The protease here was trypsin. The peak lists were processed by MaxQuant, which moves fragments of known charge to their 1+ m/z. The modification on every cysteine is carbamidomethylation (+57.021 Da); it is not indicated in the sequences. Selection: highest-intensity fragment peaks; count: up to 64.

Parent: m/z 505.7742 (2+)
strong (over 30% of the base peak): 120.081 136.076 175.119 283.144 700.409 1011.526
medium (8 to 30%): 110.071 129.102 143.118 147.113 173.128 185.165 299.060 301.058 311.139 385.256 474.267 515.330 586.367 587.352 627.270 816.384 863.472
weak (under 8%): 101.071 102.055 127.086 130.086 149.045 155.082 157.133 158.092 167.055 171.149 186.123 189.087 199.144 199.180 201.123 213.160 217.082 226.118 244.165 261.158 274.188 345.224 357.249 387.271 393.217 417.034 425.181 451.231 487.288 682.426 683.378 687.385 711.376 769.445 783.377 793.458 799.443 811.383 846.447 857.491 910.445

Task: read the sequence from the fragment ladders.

Precursor (2+) at m/z 505.7742: neutral mass 1009.534 Da.

In the y series, reading runs from the C-terminus and begins at water plus a proton (19.018):
y1 175.119: +156.101 = R
y2 274.188: +99.069 = V
y3 387.271: +113.083 = L/I
y4 515.330: +128.059 = Q
y5 586.367: +71.037 = A
y6 700.409: +114.042 = N
y7 863.472: +163.063 = Y
Gap between the last y ion and the whole peptide (MH+): 147.07 = F

From a start of one proton (1.007), the b ions read from the N-terminal end:
b2 311.139: +310.132 = a gap that fits F + Y (order open)
b3 425.181: +114.042 = N

The matching sequence is FYNAQIVR, which has a calculated mass of 1009.535 Da. Note that the steps do not separate L from I.

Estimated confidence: confident, 99%
Assigned peaks: 101.071 imm(Q); 120.081 imm(F); 136.076 imm(Y); 158.092 y1-NH3+; 175.119 y1+; 185.165 int. IV-CO; 213.160 int. IV; 274.188 y2+; 283.144 a2+; 311.139 b2+; 387.271 y3+; 425.181 b3+; 515.330 y4+; 586.367 y5+; 683.378 y6-NH3+; 700.409 y6+; 846.447 y7-NH3+; 863.472 y7+